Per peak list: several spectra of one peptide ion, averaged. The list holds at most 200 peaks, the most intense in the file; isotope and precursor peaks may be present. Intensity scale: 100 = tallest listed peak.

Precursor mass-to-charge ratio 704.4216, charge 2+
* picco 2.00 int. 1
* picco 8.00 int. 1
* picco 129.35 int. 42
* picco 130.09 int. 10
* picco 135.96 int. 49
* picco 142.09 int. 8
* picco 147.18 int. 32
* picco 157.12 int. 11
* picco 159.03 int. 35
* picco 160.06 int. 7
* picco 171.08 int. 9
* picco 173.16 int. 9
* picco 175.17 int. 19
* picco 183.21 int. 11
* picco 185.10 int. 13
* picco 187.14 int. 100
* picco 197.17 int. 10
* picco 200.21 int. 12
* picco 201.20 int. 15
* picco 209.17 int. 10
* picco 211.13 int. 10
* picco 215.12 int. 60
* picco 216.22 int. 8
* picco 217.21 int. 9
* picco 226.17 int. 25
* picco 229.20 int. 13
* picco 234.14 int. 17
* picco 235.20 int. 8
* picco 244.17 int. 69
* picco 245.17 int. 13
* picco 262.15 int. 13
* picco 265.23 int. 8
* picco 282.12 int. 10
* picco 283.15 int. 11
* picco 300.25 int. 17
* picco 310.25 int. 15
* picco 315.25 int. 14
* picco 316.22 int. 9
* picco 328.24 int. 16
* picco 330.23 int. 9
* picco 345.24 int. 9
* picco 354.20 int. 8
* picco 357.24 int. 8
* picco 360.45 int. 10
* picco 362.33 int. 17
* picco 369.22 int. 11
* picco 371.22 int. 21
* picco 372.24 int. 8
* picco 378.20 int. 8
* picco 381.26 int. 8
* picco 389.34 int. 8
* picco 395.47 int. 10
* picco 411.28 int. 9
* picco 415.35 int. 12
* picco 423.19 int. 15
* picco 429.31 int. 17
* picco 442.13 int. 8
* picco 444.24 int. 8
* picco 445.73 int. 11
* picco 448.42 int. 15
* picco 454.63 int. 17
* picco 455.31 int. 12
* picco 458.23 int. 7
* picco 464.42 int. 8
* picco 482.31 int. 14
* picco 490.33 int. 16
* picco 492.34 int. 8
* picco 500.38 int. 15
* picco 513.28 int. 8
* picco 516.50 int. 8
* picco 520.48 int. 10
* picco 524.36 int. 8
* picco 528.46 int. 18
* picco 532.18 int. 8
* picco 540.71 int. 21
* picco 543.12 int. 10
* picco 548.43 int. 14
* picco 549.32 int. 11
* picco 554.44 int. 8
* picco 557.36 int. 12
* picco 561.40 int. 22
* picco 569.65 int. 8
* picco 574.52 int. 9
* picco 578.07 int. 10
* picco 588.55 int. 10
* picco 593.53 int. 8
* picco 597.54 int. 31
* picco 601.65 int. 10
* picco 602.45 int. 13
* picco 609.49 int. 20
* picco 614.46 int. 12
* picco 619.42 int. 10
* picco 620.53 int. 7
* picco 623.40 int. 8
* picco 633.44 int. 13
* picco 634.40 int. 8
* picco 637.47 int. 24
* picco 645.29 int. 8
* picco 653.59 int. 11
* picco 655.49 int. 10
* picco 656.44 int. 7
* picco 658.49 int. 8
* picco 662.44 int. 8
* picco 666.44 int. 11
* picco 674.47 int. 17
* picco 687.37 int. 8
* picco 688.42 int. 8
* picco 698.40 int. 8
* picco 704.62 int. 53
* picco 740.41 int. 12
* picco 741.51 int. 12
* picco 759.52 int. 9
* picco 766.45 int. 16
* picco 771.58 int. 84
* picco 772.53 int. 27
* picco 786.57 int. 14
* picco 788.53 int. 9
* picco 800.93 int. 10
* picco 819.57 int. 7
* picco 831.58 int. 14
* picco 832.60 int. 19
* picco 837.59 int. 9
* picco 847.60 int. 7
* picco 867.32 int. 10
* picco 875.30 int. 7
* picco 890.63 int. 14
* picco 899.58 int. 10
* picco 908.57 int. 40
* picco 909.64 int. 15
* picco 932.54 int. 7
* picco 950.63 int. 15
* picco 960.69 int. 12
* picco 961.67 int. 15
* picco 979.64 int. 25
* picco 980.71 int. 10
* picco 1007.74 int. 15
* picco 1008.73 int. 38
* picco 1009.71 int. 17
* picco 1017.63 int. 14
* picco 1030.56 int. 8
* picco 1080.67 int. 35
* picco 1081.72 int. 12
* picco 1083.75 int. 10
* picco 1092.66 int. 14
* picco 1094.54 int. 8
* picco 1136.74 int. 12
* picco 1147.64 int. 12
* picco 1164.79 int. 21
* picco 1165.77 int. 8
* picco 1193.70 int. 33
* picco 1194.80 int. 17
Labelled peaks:
* 147.18 = y1
* 187.14 = a2
* 197.17 = b2-H2O
* 215.12 = b2
* 226.17 = y2-H2O
* 244.17 = y2
* 300.25 = a3
* 310.25 = b3-H2O
* 328.24 = b3
* 411.28 = b4-H2O
* 429.31 = b4
* 448.42 = y4
* 482.31 = b5-H2O
* 500.38 = b5
* 561.40 = y5
* 597.54 = y11²⁺
* 619.42 = b6-H2O
* 637.47 = b6
* 674.47 = y6
* 771.58 = y7
* 772.53 = y7 iso1
* 819.57 = a8
* 847.60 = b8
* 908.57 = y8
* 909.64 = y8 iso1
* 960.69 = b9
* 979.64 = y9
* 980.71 = y9 iso1
* 1017.63 = b10
* 1080.67 = y10
* 1081.72 = y10 iso1
* 1164.79 = b11
* 1165.77 = b11 iso1
* 1193.70 = y11
* 1194.80 = y11 iso1
Proposed sequence: TILTAHPIIGFPK (99%)
Monoisotopic mass: 1406.8286 Da | Matched intensity: 39%

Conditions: organism=Zea mays. Fragmentation type: HCD. Fragments were measured at unit resolution, so match them within 0.5 m/z.